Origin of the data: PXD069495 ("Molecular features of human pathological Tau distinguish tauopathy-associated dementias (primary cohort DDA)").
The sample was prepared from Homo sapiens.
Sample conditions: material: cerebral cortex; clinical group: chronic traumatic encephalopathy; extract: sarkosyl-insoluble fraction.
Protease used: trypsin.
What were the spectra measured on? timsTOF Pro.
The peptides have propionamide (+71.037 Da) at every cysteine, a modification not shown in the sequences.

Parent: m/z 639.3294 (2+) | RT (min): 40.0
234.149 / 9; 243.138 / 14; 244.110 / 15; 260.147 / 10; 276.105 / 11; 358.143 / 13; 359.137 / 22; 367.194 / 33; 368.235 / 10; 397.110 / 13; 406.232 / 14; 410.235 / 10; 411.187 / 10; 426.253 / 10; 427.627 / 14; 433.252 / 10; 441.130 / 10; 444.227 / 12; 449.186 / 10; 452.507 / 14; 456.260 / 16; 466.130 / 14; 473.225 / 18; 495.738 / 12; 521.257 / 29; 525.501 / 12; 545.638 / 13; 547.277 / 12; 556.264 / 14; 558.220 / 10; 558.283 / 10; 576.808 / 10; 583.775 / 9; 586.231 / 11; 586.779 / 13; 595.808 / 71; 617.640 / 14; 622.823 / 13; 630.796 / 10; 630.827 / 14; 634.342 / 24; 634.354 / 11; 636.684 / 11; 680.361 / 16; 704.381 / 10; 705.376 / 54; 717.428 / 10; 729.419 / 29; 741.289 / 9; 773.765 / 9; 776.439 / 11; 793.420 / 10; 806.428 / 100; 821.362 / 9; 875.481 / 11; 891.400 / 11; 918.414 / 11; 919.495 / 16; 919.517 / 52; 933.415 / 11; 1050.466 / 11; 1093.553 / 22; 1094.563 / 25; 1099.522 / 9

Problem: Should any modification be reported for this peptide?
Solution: None.

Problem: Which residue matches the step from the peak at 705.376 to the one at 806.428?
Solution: Peak-to-peak difference 101.052; matches threonine (T), residue mass 101.048.

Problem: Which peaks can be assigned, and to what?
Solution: 406.23 [y4]; 521.26 [y5]; 634.34 [y6]; 705.38 [y7]; 806.43 [y8]; 919.52 [y9]; 1093.55 [y10]; 547.28 [y10++]; 595.81 [y11++]; 359.14 [b3]; 1094.56 [y10 13C]

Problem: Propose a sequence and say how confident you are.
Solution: SPCLTALDTTGK
Confidence: 0.99
Not ruled out: none in contention

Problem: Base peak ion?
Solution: The peak at m/z 806.428 is assigned to y8, which represents the last 8 residues (TALDTTGK), charge 1+.

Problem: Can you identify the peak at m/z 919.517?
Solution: m/z 919.517 corresponds to y9, i.e. the last 9 residues (LTALDTTGK), charge 1+.

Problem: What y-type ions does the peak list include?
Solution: y4, y5, y6, y7, y8, y9, y10 and y11.

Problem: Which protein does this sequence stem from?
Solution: Disco-interacting protein 2 homolog A (DIP2A, Q14689), residues 349 to 360.